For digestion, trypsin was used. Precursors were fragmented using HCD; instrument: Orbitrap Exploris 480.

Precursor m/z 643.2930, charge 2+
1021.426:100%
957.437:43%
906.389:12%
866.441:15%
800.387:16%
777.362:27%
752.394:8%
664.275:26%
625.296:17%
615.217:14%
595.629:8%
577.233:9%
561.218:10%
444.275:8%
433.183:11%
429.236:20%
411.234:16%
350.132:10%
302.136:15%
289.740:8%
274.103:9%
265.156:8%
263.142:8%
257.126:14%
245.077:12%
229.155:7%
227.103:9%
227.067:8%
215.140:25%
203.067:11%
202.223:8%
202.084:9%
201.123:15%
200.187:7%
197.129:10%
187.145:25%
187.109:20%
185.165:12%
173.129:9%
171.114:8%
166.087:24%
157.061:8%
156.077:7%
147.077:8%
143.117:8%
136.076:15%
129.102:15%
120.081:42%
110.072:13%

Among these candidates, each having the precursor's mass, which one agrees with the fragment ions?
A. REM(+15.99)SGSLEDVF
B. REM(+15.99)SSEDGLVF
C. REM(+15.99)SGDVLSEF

A = REM(+15.99)SGSLEDVF. Per candidate, the matched b and y ions number 8 for A, 4 for B and 3 for C.

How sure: 0.99
Annotation:
m/z 1021.426: b9
m/z 120.081: F immonium
m/z 777.362: b7
m/z 664.275: b6
m/z 166.087: y1
m/z 906.389: b8
m/z 433.183: b3
m/z 577.233: b5
m/z 265.156: y2